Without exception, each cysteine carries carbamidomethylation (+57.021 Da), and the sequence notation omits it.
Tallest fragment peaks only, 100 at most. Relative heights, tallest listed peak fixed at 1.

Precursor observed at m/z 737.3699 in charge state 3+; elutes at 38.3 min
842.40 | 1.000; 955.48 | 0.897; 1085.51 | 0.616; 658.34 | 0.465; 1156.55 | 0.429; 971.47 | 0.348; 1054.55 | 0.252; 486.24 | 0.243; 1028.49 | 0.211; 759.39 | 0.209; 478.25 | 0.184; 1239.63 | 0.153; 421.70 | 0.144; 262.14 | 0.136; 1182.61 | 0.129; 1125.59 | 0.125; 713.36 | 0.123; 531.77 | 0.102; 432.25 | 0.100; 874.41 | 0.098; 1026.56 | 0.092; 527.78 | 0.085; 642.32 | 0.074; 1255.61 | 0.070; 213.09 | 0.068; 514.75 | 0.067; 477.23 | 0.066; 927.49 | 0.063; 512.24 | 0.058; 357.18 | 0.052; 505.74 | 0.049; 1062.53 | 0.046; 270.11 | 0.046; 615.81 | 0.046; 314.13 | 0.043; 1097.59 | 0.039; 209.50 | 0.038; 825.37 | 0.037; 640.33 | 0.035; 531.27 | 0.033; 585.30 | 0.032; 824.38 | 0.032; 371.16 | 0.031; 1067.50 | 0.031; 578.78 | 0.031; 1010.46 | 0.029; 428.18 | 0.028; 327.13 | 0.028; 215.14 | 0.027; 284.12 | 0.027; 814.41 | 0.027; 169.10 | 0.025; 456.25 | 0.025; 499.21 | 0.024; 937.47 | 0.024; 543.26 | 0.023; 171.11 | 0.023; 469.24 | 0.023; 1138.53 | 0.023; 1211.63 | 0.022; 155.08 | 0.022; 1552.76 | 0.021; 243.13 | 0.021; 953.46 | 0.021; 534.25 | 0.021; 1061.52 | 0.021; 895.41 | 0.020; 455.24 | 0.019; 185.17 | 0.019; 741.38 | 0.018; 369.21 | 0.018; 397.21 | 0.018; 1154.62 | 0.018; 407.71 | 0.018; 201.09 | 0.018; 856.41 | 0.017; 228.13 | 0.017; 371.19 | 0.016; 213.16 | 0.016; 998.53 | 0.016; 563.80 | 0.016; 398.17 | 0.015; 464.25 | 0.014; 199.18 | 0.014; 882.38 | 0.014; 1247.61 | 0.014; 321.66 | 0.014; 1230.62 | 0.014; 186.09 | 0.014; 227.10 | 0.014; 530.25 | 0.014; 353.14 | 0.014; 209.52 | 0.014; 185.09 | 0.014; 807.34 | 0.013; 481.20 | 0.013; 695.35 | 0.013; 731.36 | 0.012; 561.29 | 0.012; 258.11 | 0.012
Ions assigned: 155.08 (int(GP)) | 171.11 (int(GL)) | 185.09 (int(PD-CO)) | 185.17 (int(LV-CO)) | 186.09 (int(AGG)) | 201.09 (int(AE)) | 213.09 (int(PD)) | 213.16 (int(LV)) | 215.14 (int(LE-CO)) | 227.10 (int(PE)) | 228.13 (int(VAG)) | 243.13 (int(LE)) | 258.11 (int(EGA)) | 262.14 (y2+) | 270.11 (int(GPD)) | 284.12 (int(PEG)) | 314.13 (int(PDT)) | 321.66 (b6++) | 327.13 (int(GGPD)) | 357.18 (b7++) | 371.16 (int(GPDT)) | 371.19 (y7-H2O++) | 397.21 (int(PEGL)) | 421.70 (b8++) | 432.25 (y4+) | 456.25 (b4+) | 469.24 (b9-H2O++) | 477.23 (y9-H2O++) | 478.25 (b9++) | 486.24 (y9++) | 505.74 (y10-H2O++) | 512.24 (int(PEGLD)) | 514.75 (y10++) | 527.78 (b10++) | 534.25 (y11-H2O++) | 543.26 (y11++) | 561.29 (y5+) | 578.78 (y12++) | 585.30 (b5+) | 640.33 (y6-H2O+) | 642.32 (b6+) | 658.34 (y6+) | 695.35 (b7-H2O+) | 713.36 (b7+) | 731.36 (prec-H2O+++) | 741.38 (y7-H2O+) | 759.39 (y7+) | 814.41 (a8+) | 824.38 (b8-H2O+) | 825.37 (b8-NH3+) | 842.40 (b8+) | 856.41 (y8-H2O+) | 874.41 (y8+) | 927.49 (a9+) | 937.47 (b9-H2O+) | 953.46 (y9-H2O+) | 955.48 (b9+) | 971.47 (y9+) | 1026.56 (a10+) | 1028.49 (y10+) | 1054.55 (b10+) | 1067.50 (y11-H2O+) | 1085.51 (y11+) | 1097.59 (a11+) | 1125.59 (b11+) | 1138.53 (y12-H2O+) | 1154.62 (a12+) | 1156.55 (y12+) | 1182.61 (b12+) | 1211.63 (a13+) | 1239.63 (b13+) | 1255.61 (y13+) | 1552.76 (b16+)
Leading candidate: RGLEEGAELVAGGPDTPEGLDK
Estimated probability: 99%
Formula: C93H152N26O36
Theoretical neutral mass: 2209.0863 Da
Error: +0.7 ppm
Share of listed intensity explained: 92%
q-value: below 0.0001
Protein: Aldehyde dehydrogenase family protein (H16_A1919, Q0KAF1)
Location: 336-357
Species: Cupriavidus necator
Neutral mass: 2209.088 Da
Order not fixed by the main ion series: R1-E4, G19-L20, D21-K22

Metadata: Species: Cupriavidus necator H16. Experimental condition: strain: H16 (DSM 428); genome: GCA_000009285.2; material: whole cells; setting: chemostat steady state; medium: minimal medium, ammonium limitation (fructose carbon source); dilution rate: 0.25 per hour. The peptides come from proteins digested with trypsin. Measured on Q Exactive HF (HCD).